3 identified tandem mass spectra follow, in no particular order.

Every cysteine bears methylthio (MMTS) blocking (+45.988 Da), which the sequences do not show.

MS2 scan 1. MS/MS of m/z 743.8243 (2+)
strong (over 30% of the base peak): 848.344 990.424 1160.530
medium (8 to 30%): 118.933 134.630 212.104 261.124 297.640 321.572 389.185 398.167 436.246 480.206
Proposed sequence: NPDAVAAPYCYTR (confidence 90%)
Calculated monoisotopic mass: 1485.6381 Da; Share of listed intensity explained: 76%; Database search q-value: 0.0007; Species: Homo sapiens
Marked peaks: 848.344 y6+ | 990.424 y8+ | 1160.530 y10+ | 212.104 b2+ | 398.167 b4+ | 480.206 b5-NH3+ | 261.124 PY internal

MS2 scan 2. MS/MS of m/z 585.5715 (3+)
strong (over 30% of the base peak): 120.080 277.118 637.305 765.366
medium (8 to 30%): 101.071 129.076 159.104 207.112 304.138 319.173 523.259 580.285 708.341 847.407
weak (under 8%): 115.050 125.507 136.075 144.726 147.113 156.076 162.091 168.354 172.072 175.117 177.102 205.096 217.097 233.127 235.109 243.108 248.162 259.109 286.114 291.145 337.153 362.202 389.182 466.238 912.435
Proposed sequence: FSSCGGGGGSFGAGGGFGSR (confidence 99%)
Calculated monoisotopic mass: 1753.6937 Da; Share of listed intensity explained: 74%; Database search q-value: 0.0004; Species: Homo sapiens
Marked peaks: 175.117 y1+ | 319.173 y3+ | 466.238 y4+ | 523.259 y5+ | 580.285 y6+ | 637.305 y7+ | 708.341 y8+ | 765.366 y9+ | 912.435 y10+ | 235.109 b2+ | 217.097 b2-H2O+ | 207.112 a2+ | 115.050 GG internal | 172.072 GGG internal | 177.102 FG-CO internal | 205.096 FG internal | 243.108 GAGG internal | 120.080 imm F

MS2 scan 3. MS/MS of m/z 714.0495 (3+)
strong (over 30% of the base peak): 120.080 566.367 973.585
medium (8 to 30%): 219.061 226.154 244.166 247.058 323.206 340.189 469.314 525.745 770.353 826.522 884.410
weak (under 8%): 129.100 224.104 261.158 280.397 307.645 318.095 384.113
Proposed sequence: CPAPELLGGPSVFLFPPKPK (confidence 90%)
Calculated monoisotopic mass: 2139.1261 Da; Share of listed intensity explained: 90%; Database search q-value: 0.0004
Marked peaks: 244.166 y2+ | 469.314 y4+ | 566.367 y5+ | 826.522 y7+ | 973.585 y8+ | 247.058 b2+ | 318.095 b3+ | 770.353 b7+ | 884.410 b9+ | 226.154 y2-H2O+ | 219.061 a2+ | 261.158 FL internal | 323.206 PPK internal | 340.189 PEL internal | 120.080 imm F

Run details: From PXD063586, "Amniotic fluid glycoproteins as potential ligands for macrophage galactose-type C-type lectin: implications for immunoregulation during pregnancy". Biological source: Homo sapiens. Recorded for this sample: material: amniotic fluid. enzyme=trypsin. Acquisition instrument: Orbitrap Exploris 480.